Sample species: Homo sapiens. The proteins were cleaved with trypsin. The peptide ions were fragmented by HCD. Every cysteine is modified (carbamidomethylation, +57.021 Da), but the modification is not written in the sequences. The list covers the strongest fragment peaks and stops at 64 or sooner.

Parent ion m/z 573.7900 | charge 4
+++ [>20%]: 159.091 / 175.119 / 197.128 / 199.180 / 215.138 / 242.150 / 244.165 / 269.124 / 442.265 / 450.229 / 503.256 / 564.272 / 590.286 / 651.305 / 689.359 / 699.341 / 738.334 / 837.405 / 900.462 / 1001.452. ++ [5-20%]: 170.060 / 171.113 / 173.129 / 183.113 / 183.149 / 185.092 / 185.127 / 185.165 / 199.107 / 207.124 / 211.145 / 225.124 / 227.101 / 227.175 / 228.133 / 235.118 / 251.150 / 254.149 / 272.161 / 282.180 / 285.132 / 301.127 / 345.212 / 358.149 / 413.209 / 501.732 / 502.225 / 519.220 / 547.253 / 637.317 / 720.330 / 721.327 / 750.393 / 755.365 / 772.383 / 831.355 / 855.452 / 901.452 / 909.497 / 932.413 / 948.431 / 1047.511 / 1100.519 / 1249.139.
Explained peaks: y1 (175.119) | y4 (450.229) | y5 (564.272) | y6 (651.305) | y7 (738.334) | y8 (837.405) | b7 (831.355) | b9 (1001.452) | b10 (1100.519) | y7-H2O (720.330) | y9-NH3 (948.431) | internal-ALG (242.150) | y7-H2O isotope (721.327)
Call: NQEHHNALGVILQVSSNSTSR isolated at M+1
Confidence in the match: 0.45
Alternatives: NQEHHNALGVILQ(deam)VSSNSTSR (confidence 0.40)
A deamidated peptide is hard to tell from a heavier isotope of the unmodified one.
Source protein: Superkiller complex protein 2 (SKIC2, Q15477)
Species: Homo sapiens
Measured neutral mass: 2291.131 Da (M+1 peak)